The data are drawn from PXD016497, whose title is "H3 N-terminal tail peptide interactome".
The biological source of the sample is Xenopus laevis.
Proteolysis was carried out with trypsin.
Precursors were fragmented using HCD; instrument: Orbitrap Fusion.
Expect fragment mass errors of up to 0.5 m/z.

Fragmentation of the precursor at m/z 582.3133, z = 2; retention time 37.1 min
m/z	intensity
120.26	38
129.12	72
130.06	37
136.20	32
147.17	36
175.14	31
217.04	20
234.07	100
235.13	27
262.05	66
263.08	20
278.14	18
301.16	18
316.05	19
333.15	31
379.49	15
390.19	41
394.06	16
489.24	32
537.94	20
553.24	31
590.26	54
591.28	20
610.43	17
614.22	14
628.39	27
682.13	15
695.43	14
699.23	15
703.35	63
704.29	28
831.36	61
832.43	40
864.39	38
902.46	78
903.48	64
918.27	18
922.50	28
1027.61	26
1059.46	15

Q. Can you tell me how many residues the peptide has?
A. Length: 11 residues.

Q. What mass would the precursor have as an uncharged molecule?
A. 1162.612 Da = 2 × (m/z − 1.00728).

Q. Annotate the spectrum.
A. [(175.14, "y1 +R"), (390.19, "y4 +GGT"), (489.24, "y5 +V"), (590.26, "y6 +T"), (703.35, "y7 +L"), (902.46, "y9 +AQ"), (262.05, "b2 +NF"), (316.05, "b3-NH3"), (234.07, "a2"), (333.15, "y3 or b3"), (831.36, "y8 or b8"), (591.28, "y6 13C"), (704.29, "y7 13C")]

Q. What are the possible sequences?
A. NFAQLTVGGTR (confidence 99%)

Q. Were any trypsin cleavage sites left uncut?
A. Count: 0.

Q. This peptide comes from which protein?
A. Replication factor C subunit 4 (rfc4.L, Q76LD2), residues 124 to 134.